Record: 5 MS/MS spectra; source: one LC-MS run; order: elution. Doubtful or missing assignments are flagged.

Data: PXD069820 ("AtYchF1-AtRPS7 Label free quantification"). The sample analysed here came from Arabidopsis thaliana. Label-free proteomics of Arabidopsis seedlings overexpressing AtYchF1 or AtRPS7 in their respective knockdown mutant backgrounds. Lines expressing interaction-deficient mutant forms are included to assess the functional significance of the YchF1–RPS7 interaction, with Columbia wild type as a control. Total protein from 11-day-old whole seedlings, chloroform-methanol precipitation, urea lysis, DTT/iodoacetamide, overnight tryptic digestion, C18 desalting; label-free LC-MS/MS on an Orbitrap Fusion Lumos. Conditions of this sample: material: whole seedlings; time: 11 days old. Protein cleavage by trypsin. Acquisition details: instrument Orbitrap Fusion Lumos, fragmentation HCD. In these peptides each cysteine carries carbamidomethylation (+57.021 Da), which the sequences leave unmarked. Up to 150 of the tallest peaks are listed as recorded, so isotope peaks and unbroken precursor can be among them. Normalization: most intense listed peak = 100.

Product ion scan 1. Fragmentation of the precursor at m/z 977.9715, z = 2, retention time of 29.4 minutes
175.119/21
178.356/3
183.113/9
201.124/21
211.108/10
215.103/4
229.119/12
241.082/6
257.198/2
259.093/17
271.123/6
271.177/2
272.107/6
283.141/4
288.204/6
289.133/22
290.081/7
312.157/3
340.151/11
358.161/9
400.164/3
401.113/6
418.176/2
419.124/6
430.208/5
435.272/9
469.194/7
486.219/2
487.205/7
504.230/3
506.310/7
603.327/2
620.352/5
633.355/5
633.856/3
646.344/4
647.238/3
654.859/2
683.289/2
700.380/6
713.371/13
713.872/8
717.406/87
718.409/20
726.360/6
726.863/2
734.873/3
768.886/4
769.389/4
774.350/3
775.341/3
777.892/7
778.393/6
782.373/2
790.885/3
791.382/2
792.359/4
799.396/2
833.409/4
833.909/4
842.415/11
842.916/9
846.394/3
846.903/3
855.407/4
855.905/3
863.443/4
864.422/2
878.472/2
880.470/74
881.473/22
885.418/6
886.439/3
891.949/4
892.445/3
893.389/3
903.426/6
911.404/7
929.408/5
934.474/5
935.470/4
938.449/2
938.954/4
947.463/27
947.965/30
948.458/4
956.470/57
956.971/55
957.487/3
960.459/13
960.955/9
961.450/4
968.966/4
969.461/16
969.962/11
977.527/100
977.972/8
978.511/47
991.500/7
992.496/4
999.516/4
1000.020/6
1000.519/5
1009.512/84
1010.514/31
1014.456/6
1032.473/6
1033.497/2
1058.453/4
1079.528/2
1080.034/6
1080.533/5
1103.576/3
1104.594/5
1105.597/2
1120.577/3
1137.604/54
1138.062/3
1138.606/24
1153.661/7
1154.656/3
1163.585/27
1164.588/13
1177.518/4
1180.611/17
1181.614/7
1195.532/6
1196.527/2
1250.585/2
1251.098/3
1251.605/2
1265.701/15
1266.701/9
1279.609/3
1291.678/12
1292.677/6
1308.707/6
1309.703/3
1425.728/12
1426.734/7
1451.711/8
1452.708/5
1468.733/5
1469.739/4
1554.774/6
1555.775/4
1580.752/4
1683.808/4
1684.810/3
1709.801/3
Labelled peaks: none
Best match: none found

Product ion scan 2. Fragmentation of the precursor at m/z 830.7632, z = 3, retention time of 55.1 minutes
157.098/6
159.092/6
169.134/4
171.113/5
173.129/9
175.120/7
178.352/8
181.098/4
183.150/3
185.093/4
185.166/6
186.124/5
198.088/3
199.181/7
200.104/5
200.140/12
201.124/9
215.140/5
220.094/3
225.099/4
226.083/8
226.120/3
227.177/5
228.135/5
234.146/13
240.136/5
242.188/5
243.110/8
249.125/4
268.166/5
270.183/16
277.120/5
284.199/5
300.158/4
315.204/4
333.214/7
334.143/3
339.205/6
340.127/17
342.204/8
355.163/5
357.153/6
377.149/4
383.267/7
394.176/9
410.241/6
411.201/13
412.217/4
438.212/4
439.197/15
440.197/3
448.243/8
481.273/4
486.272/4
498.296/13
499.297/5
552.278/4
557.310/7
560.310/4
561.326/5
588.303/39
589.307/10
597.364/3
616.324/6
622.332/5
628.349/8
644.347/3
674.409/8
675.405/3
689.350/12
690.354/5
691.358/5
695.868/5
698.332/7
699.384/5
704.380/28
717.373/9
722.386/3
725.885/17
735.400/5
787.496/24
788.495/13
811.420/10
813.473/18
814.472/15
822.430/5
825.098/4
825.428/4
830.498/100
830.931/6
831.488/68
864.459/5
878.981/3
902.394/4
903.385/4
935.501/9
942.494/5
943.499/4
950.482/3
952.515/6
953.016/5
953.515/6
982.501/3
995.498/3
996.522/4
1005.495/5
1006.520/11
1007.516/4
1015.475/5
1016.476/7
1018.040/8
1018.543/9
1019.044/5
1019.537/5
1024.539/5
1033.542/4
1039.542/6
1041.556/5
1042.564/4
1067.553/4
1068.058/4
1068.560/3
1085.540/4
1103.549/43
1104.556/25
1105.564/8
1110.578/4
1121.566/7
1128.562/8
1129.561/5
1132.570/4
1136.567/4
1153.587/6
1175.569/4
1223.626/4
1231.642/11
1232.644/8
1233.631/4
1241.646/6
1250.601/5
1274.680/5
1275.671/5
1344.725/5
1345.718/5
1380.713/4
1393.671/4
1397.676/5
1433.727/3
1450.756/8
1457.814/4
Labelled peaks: 234.146 [y2] | 588.303 [y6] | 689.350 [y7] | 1103.549 [y11] | 552.278 [y11++] | 1231.642 [y12] | 616.324 [y12++] | 1344.725 [y13] | 1457.814 [y14] | 878.981 [y17++] | 952.515 [y18++] | 1018.040 [y19++] | 243.110 [b2] | 357.153 [b3] | 1085.540 [y11-H2O] | 225.099 [b2-H2O] | 226.083 [b2-NH3] | 340.127 [b3-NH3] | 438.212 [b4-H2O] | 439.197 [b4-NH3] | 902.394 [b8-H2O] | 1015.475 [b9-H2O] | 1128.562 [b10-H2O] | 1241.646 [b11-H2O] | 825.098 [precursor-NH3+++] | 226.120 [internal PGA] | 284.199 [internal GIL] | 300.158 [internal EGI] | 334.143 [internal FEG] | 355.163 [internal PGAE] | 440.197 [b4-NH3 iso1] | 589.307 [y6 iso1] | 690.354 [y7 iso1] | 691.358 [y7 iso2] | 825.428 [precursor-NH3+++ iso1] | 953.016 [y18++ iso1] | 953.515 [y18++ iso2] | 1018.543 [y19++ iso1] | 1019.044 [y19++ iso2] | 1019.537 [y19++ iso3] | 1104.556 [y11 iso1] | 1105.564 [y11 iso2] | 1129.561 [b10-H2O iso1] | 1232.644 [y12 iso1] | 1345.718 [y13 iso1]
Best match: QNNVMFEGILLKPSMVTPGAESK
Confidence: 90%
Close rivals: -

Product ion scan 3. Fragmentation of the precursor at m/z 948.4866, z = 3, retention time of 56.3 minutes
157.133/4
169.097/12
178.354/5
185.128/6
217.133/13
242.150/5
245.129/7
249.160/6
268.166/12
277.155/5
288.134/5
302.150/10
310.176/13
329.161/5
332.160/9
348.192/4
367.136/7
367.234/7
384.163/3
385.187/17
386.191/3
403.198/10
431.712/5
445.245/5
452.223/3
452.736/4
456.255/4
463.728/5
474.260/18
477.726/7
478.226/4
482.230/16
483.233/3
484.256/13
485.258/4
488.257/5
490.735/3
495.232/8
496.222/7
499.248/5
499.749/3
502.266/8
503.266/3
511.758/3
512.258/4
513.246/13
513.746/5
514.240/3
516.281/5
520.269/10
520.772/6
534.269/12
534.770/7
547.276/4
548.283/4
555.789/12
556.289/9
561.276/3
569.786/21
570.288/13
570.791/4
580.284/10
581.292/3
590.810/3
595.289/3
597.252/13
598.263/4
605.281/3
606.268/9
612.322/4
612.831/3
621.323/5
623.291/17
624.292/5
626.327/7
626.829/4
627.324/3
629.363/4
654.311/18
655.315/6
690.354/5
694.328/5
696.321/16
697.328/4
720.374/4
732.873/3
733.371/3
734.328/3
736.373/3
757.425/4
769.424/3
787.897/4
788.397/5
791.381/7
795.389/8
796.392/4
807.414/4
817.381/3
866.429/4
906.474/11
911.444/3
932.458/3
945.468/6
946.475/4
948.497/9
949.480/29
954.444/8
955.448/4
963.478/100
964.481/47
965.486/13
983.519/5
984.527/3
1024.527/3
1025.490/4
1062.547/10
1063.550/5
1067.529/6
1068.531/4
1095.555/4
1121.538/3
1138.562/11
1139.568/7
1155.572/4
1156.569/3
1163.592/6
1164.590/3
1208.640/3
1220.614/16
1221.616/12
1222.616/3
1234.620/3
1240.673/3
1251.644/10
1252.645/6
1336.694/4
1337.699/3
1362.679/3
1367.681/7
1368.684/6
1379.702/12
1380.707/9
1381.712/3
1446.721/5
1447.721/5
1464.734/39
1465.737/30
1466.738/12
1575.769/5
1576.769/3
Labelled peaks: 310.176 [y2] | 482.230 [y4] | 597.252 [y5] | 696.321 [y6] | 795.389 [y7] | 866.429 [y8] | 963.478 [y9] | 1062.547 [y10] | 1163.592 [y11] | 1220.614 [y12] | 1367.681 [y13] | 1464.734 [y14] | 732.873 [y14++] | 367.136 [b3] | 495.232 [b4] | 623.291 [b5] | 791.381 [b7] | 954.444 [b8] | 477.726 [b8++] | 1067.529 [b9] | 534.269 [b9++] | 1138.562 [b10] | 569.786 [b10++] | 1251.644 [b11] | 626.327 [b11++] | 1379.702 [b12] | 690.354 [b12++] | 945.468 [y9-H2O] | 1446.721 [y14-H2O] | 1575.769 [y15-NH3] | 787.897 [y15-H2O++] | 788.397 [y15-NH3++] | 605.281 [b5-H2O] | 606.268 [b5-NH3] | 1121.538 [b10-NH3] | 561.276 [b10-NH3++] | 1234.620 [b11-NH3] | 1362.679 [b12-NH3] | 157.133 [internal LA-CO] | 169.097 [internal PA] | 185.128 [internal LA] | 217.133 [internal PF-CO] | 242.150 [internal LQ] | 245.129 [internal PF] | 249.160 [internal YL-CO] | 268.166 [internal VPA] | 277.155 [internal YL] | 302.150 [internal PFG] | 332.160 [internal PAY] | 348.192 [internal AYL] | 367.234 [internal VPAV] | 403.198 [internal PFGT] | 445.245 [internal PAYL] | 502.266 [internal PFGTV] | 516.281 [internal PAYLA] | 629.363 [internal PAYLAL] | 478.226 [b8++ iso1] | 483.233 [y4 iso1] | 503.266 [internal PFGTV iso1] | 534.770 [b9++ iso1] | 570.288 [b10++ iso1] | 570.791 [b10++ iso2] | 624.292 [b5 iso1] | 626.829 [b11++ iso1] | 697.328 [y6 iso1] | 733.371 [y14++ iso1] | 796.392 [y7 iso1] | 946.475 [y9-H2O iso1] | 955.448 [b8 iso1] | 964.481 [y9 iso1] | 965.486 [y9 iso2] | 1063.550 [y10 iso1] | 1068.531 [b9 iso1] | 1139.568 [b10 iso1] | 1164.590 [y11 iso1] | 1221.616 [y12 iso1] | 1222.616 [y12 iso2] | 1252.645 [b11 iso1] | 1368.684 [y13 iso1] | 1380.707 [b12 iso1] | 1381.712 [b12 iso2] | 1447.721 [y14-H2O iso1] | 1465.737 [y14 iso1] | 1466.738 [y14 iso2] | 1576.769 [y15-NH3 iso1]
Best match: (carb)-GEHKQPAYLALQPFGTVPAVVDGDYK
Confidence: 80%
Close rivals: -

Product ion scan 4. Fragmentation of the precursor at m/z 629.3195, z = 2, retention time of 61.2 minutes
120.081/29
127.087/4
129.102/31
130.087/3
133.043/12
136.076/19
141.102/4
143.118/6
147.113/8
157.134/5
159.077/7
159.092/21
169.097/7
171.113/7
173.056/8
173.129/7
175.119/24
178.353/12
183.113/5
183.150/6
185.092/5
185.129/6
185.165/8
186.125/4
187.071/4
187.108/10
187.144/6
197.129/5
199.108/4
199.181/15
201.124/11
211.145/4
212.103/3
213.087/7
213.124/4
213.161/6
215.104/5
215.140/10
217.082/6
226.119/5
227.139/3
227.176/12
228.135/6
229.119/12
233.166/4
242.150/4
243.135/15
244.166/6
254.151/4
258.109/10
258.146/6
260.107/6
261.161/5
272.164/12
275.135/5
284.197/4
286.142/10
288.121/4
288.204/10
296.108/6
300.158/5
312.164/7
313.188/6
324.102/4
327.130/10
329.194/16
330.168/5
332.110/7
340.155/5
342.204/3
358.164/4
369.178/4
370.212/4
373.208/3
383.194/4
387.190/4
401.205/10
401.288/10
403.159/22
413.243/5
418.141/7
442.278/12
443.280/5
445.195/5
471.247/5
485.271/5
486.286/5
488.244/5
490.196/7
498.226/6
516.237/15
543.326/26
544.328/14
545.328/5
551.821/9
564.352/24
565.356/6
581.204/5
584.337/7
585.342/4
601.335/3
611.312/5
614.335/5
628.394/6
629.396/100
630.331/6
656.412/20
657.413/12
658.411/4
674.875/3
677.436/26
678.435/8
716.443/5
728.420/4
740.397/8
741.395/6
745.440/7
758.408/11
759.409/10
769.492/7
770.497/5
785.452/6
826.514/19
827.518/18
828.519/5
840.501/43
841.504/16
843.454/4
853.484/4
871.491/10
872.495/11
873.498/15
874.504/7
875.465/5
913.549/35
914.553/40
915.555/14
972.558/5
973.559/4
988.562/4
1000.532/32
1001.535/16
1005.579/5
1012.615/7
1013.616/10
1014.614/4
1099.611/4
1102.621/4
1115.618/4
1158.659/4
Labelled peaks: 175.119 [y1] | 288.204 [y2] | 401.288 [y3] | 564.352 [y4] | 677.436 [y5] | 840.501 [y6] | 1000.532 [y7] | 1099.611 [y8] | 258.109 [b2] | 418.141 [b3] | 581.204 [b4] | 133.043 [immonium C(cam)] | 136.076 [immonium Y] | 565.356 [y4 iso1] | 678.435 [y5 iso1] | 841.504 [y6 iso1] | 1001.535 [y7 iso1]
Best match: (carb)-DVCYLYLLR
Confidence: 80%
Close rivals: -

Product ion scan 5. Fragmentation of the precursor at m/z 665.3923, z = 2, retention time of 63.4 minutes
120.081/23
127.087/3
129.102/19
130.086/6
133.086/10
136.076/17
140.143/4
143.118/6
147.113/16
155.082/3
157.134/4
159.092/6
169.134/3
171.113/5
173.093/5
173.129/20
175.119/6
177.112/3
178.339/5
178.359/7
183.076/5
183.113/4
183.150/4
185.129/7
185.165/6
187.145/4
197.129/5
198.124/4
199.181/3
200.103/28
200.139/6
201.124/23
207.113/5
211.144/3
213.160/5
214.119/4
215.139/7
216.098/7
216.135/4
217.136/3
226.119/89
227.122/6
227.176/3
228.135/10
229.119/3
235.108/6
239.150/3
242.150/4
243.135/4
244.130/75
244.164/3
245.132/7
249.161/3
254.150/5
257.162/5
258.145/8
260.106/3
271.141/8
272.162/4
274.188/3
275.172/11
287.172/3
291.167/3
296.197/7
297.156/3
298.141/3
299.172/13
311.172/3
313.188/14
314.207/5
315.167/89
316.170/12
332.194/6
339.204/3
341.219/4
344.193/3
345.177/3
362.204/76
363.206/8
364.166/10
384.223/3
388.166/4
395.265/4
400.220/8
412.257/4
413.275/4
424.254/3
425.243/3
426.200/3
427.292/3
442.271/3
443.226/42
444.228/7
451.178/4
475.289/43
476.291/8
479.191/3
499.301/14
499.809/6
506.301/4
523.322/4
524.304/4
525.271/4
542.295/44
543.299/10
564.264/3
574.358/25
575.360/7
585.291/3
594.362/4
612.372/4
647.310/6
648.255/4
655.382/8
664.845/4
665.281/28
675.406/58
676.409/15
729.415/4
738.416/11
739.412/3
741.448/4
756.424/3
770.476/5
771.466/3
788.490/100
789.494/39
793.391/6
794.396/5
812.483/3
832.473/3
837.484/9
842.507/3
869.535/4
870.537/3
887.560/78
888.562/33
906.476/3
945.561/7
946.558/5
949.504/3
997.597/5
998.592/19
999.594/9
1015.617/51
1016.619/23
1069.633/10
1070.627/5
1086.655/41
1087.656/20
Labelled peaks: 147.113 [y1] | 275.172 [y2] | 362.204 [y3] | 475.289 [y4] | 574.358 [y5] | 675.406 [y6] | 788.490 [y7] | 887.560 [y8] | 1015.617 [y9] | 1086.655 [y10] | 244.130 [b2] | 315.167 [b3] | 443.226 [b4] | 542.295 [b5] | 655.382 [b6] | 756.424 [b7] | 129.102 [y1-H2O] | 130.086 [y1-NH3] | 257.162 [y2-H2O] | 258.145 [y2-NH3] | 344.193 [y3-H2O] | 345.177 [y3-NH3] | 770.476 [y7-H2O] | 771.466 [y7-NH3] | 998.592 [y9-NH3] | 1069.633 [y10-NH3] | 226.119 [b2-H2O] | 297.156 [b3-H2O] | 426.200 [b4-NH3] | 525.271 [b5-NH3] | 738.416 [b7-H2O] | 837.484 [b8-H2O] | 216.135 [a2] | 287.172 [a3] | 157.134 [internal IA-CO] | 173.129 [internal TV-CO] | 183.113 [internal TV-H2O] | 185.129 [internal IA] | 185.165 [internal VL-CO] | 187.145 [internal LT-CO] | 197.129 [internal LT-H2O] | 200.103 [internal AQ] | 200.139 [internal QV-CO] | 201.124 [internal TV] | 213.160 [internal VL] | 215.139 [internal LT] | 216.098 [internal SQ] | 228.135 [internal QV] | 296.197 [internal VLT-H2O] | 299.172 [internal AQV] | 313.188 [internal IAQ] | 314.207 [internal VLT] | 341.219 [internal QVL] | 412.257 [internal IAQV] | 413.275 [internal VLTV] | 427.292 [internal LTVI] | 442.271 [internal QVLT] | 227.122 [b2-H2O iso1] | 245.132 [b2 iso1] | 316.170 [b3 iso1] | 363.206 [y3 iso1] | 444.228 [b4 iso1] | 476.291 [y4 iso1] | 543.299 [b5 iso1] | 575.360 [y5 iso1] | 676.409 [y6 iso1] | 789.494 [y7 iso1] | 888.562 [y8 iso1] | 999.594 [y9-NH3 iso1] | 1016.619 [y9 iso1] | 1070.627 [y10-NH3 iso1] | 1087.656 [y10 iso1]
Best match: (carb)-SIAQVLTVISQK
Confidence: 90%
Close rivals: -